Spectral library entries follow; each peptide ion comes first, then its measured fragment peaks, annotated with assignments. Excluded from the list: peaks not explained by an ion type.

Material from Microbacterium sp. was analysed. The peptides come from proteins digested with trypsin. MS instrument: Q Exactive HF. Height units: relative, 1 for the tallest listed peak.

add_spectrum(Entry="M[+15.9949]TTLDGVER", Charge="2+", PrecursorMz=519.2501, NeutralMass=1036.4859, mz_values=np.array([72.082,86.097,175.119,221.093,249.090,460.251,575.276,688.357,789.407]), intensity_values=np.array([0.220,0.922,1.000,0.328,0.731,0.905,0.981,0.742,0.791]), ann=["immonium V","immonium L/I","y1","a2","b2","y4","y5","y6","y7"])
Confidence in the match: firm

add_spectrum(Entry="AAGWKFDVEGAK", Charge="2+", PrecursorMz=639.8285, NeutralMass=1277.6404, mz_values=np.array([115.087,129.102,130.087,147.113,159.092,200.104,275.172,358.187,386.189,404.216,503.283,765.382,893.473]), intensity_values=np.array([0.154,1.000,0.297,0.575,0.683,0.093,0.445,0.160,0.093,0.112,0.122,0.699,0.391]), ann=["a2","y1-H2O","y1-NH3","y1","immonium W","b3","y3","a4","b4","y4","y5","y7","y8"])
Confidence in the match: firm

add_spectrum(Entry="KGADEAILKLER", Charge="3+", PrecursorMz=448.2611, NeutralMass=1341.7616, mz_values=np.array([129.066,175.119,244.093,245.076,304.162,316.113,355.161,417.244,501.229,543.807,545.340,555.243,572.270,607.840,658.425,668.322,685.350,771.503,842.548]), intensity_values=np.array([0.213,0.499,0.088,0.062,0.175,0.090,0.090,0.668,0.080,0.062,0.873,0.232,0.385,0.086,1.000,0.074,0.308,0.224,0.272]), ann=["internal GA","y1","internal GAD","internal DE","y2","internal ADE","b4-NH3","y3","b5","y9++","y4","b6-NH3","b6","y11++","y5","b7-NH3","b7","y6","y7"])
Confidence in the match: firm

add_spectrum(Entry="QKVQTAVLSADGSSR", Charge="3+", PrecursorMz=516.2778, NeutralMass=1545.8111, mz_values=np.array([145.097,173.092,175.119,201.123,406.205,521.231,592.266,638.362,679.303,737.430,738.413,755.444,792.382,891.449]), intensity_values=np.array([0.067,0.190,0.199,0.083,0.650,0.532,0.378,0.103,1.000,0.096,0.095,0.070,0.308,0.066]), ann=["internal TA-CO","internal TA","y1","internal LS","y4","y5","y6","b6-H2O","y7","b7-H2O","b7-NH3","b7","y8","y9"])
Confidence in the match: firm